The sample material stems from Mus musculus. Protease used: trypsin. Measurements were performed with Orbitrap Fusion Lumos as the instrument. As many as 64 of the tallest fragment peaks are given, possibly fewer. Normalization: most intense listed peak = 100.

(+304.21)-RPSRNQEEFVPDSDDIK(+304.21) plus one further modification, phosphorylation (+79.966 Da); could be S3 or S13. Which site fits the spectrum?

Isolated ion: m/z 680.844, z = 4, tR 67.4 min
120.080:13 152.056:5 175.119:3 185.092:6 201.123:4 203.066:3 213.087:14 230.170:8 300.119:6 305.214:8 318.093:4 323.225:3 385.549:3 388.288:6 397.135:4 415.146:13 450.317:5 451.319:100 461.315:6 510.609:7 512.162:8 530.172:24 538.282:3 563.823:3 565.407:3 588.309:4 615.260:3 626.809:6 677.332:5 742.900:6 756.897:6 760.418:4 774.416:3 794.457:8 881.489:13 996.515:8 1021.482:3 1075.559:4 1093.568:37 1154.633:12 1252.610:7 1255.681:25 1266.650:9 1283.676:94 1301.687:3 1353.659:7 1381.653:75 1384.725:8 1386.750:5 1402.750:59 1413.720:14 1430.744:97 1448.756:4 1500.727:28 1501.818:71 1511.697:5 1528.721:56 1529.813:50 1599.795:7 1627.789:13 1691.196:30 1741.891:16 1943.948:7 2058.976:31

The ions y7 at 1093.568, b8 at 1381.653 and b9 at 1528.721 fit S3 and not S13. The site of modification is S3; the peptide is (+304.21)-RPS(+79.97)RNQEEFVPDSDDIK(+304.21).

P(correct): 99%
Assignments:
ion	m/z
y1	451.319
b9-H3PO4	1430.744
b8-H3PO4	1283.676
b8	1381.653
b9	1528.721
b10-H3PO4	1529.813
y7	1093.568
b15-H3PO4	2058.976
a9	1500.727
internal-PDSDD	530.172
b12-H3PO4	1741.891
internal-PD	213.087
y5	881.489
b10	1627.789
internal-PDSD	415.146
imm F	120.080
b7-H3PO4	1154.633
cleaved tag	305.214
y4	794.457
y6	996.515
b14-H3PO4	1943.948
a10	1599.795
a8	1353.659
b7	1252.610
internal-PD-CO	185.092
internal-PDS	300.119
b1	461.315
b7++	626.809
b9-NH3	1511.697
internal-DSD	318.093
y8-NH3++	588.309
y7-H2O	1075.559
internal-DS	203.066
y7-H2O++	538.282